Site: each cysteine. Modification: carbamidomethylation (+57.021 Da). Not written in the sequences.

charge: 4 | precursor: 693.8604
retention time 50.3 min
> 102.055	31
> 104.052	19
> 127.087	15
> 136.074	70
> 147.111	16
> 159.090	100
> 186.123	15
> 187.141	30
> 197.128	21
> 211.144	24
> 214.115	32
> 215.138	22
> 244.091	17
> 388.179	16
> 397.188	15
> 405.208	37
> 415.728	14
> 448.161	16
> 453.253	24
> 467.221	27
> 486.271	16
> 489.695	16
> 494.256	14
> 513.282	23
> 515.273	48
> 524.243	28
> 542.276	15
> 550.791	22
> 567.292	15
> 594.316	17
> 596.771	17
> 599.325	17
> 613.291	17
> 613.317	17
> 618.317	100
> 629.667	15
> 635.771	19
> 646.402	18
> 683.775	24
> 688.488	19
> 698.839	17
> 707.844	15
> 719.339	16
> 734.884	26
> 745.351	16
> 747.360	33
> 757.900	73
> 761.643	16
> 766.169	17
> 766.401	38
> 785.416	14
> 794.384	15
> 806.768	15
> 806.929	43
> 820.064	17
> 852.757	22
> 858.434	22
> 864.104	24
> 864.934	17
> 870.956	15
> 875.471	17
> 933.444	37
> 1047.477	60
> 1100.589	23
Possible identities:
1. NVRPDYLK[+43.0058]AIWNVINWENVTER, 90%
Elemental formula: C125H190N36O36
Mass error: -0.7 ppm
Intensity explained: 50%
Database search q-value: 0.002
Source protein: Superoxide dismutase [Mn], mitochondrial (SOD2, P04179)
Residues: 195-216
Ion assignments:
> 102.055	31 (immonium E)
> 104.052	19 (unknown)
> 127.087	15 (unknown)
> 136.074	70 (immonium Y)
> 147.111	16 (unknown)
> 159.090	100 (immonium W)
> 186.123	15 (a2)
> 187.141	30 (unknown)
> 197.128	21 (unknown)
> 211.144	24 (unknown)
> 214.115	32 (b2)
> 215.138	22 (unknown)
> 244.091	17 (int. EN)
> 388.179	16 (y3-NH3)
> 397.188	15 (unknown)
> 405.208	37 (y3)
> 415.728	14 (unknown)
> 448.161	16 (unknown)
> 453.253	24 (unknown)
> 467.221	27 (y7 2+)
> 486.271	16 (y4-H2O)
> 489.695	16 (unknown)
> 494.256	14 (unknown)
> 513.282	23 (int. IWNV)
> 515.273	48 (b8 2+)
> 524.243	28 (y8 2+)
> 542.276	15 (b9-NH3 2+)
> 550.791	22 (b9 2+)
> 567.292	15 (unknown)
> 594.316	17 (unknown)
> 596.771	17 (unknown)
> 599.325	17 (unknown)
> 613.291	17 (unknown)
> 613.317	17 (unknown)
> 618.317	100 (y5)
> 629.667	15 (unknown)
> 635.771	19 (unknown)
> 646.402	18 (unknown)
> 683.775	24 (unknown)
> 688.488	19 (unknown)
> 698.839	17 (unknown)
> 707.844	15 (unknown)
> 719.339	16 (unknown)
> 734.884	26 (unknown)
> 745.351	16 (b6)
> 747.360	33 (y6)
> 757.900	73 (unknown)
> 761.643	16 (unknown)
> 766.169	17 (unknown)
> 766.401	38 (unknown)
> 785.416	14 (unknown)
> 794.384	15 (unknown)
> 806.768	15 (unknown)
> 806.929	43 (b13 2+)
> 820.064	17 (unknown)
> 852.757	22 (unknown)
> 858.434	22 (b7)
> 864.104	24 (unknown)
> 864.934	17 (unknown)
> 870.956	15 (unknown)
> 875.471	17 (unknown)
> 933.444	37 (y7)
> 1047.477	60 (y8)
> 1100.589	23 (b9)

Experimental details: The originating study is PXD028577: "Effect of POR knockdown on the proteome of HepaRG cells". Source species: Homo sapiens. Conditions of this sample: strain: HepaRG; material: differentiated HepaRG cells; genotype: vector control. Protease: trypsin. Spectrometer: 6550 iFunnel Q-TOF LC/MS.